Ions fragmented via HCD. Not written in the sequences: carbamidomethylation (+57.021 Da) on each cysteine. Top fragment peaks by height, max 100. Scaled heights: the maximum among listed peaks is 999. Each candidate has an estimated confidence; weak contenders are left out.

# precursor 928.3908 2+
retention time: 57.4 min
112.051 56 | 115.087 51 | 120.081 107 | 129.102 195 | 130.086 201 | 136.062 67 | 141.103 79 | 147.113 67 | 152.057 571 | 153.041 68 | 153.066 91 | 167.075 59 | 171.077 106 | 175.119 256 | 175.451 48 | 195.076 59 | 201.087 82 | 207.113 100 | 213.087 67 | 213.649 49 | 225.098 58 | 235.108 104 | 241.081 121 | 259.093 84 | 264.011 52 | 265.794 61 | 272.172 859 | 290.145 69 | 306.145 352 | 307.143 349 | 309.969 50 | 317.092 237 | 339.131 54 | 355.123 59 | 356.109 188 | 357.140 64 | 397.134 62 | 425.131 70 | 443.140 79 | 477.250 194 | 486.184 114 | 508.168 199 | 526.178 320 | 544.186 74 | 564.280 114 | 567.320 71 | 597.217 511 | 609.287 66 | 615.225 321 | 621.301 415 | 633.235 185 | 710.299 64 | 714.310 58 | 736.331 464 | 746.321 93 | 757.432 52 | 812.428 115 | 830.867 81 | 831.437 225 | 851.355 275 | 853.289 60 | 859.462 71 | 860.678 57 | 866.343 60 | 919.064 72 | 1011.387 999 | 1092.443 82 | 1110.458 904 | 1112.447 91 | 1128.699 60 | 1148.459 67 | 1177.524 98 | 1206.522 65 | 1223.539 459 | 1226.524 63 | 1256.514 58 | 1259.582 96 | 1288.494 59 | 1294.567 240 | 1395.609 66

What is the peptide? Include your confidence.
{"EEDSTALVCDN[Deamidated]GSGLCK": "very high, 99%"}

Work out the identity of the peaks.
1011.387 = y9, 1110.458 = y10, 736.331 = y7, 1223.539 = y11, 621.301 = y6, 307.143 = y2, 615.225 = b6-H2O, 851.355 = y8, 1294.567 = y12, 130.086 = y1-NH3, 129.102 = y1-H2O, 477.250 = y4, 356.109 = b3-H2O, 633.235 = b6, 241.081 = b2-H2O, 564.280 = y5, 746.321 = b7, 259.093 = b2, 1092.443 = y10-H2O, 443.140 = b4-H2O, 544.186 = b5-H2O, 147.113 = y1, 1395.609 = y13, 1206.522 = y11-NH3

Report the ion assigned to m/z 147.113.
The m/z 147.113 peak is y1, meaning the last residue (K), charge 1+.

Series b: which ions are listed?
b2, b6 and b7.

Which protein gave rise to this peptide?
Actin, aortic smooth muscle (ACTA2, P62736), residues 4 to 20.

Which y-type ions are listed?
y1, y2, y4, y5, y6, y7, y8, y9, y10, y11, y12 and y13.